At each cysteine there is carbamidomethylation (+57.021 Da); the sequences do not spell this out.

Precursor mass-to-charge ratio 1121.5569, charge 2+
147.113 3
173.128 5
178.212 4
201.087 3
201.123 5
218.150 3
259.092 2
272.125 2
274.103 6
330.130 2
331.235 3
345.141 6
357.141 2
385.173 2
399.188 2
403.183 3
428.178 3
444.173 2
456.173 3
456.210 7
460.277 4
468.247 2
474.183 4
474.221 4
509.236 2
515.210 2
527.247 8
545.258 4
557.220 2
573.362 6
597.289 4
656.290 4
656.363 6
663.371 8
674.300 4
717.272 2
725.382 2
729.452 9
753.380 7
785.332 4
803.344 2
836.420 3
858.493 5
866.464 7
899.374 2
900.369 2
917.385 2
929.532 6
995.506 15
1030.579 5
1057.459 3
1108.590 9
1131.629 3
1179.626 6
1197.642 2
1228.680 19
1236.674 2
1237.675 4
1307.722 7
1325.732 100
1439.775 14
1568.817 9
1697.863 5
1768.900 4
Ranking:
1. TVSDAAEENPPTTAQ[Deamidated]GVLEIAK - near certain, 99%
Mods: deamidation on Q15; Theoretical neutral mass: 2241.1012 Da; Error: -0.9 ppm; Matched intensity: 76%; Bonds covered: 18 of 21; Precursor neutral mass: 2241.099 Da; Residues whose order the peaks leave open: T1-V2, S3-D4, G16-V17
Annotation: 147.113: y_1 | 173.128: a_2 | 201.087: int. AE | 201.123: b_2 | 218.150: y_2 | 259.092: int. EE | 272.125: int. AAE | 274.103: int. SDA | 330.130: int. AEE | 331.235: y_3 | 345.141: int. SDAA | 385.173: b_4-H2O | 403.183: b_4 | 444.173: int. AEEN | 456.210: b_5-H2O | 460.277: y_4 | 468.247: int. PPTTA | 474.221: b_5 | 527.247: b_6-H2O | 545.258: b_6 | 573.362: y_5 | 597.289: int. PPTTAQ[Deamidated] | 656.290: b_7-H2O | 663.371: y_13++ | 674.300: b_7 | 729.452: y_7 | 785.332: b_8-H2O | 803.344: b_8 | 858.493: y_8 | 899.374: b_9-H2O | 900.369: b_9-H2O M+1 | 917.385: b_9 | 929.532: y_9 | 1030.579: y_10 | 1131.629: y_11 | 1228.680: y_12 | 1307.722: y_13-H2O | 1325.732: y_13 | 1439.775: y_14 | 1568.817: y_15 | 1697.863: y_16 | 1768.900: y_17

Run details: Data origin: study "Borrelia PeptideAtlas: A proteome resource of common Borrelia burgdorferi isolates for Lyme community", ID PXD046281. In terms of species, the sample is from Borreliella burgdorferi. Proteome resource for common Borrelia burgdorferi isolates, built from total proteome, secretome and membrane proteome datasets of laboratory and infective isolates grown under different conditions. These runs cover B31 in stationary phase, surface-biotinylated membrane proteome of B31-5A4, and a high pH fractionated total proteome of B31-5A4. The sample: run type: fraction series; strain: B31-5A4; extract: total proteome, high pH reversed-phase fractionation; fraction: fraction 9.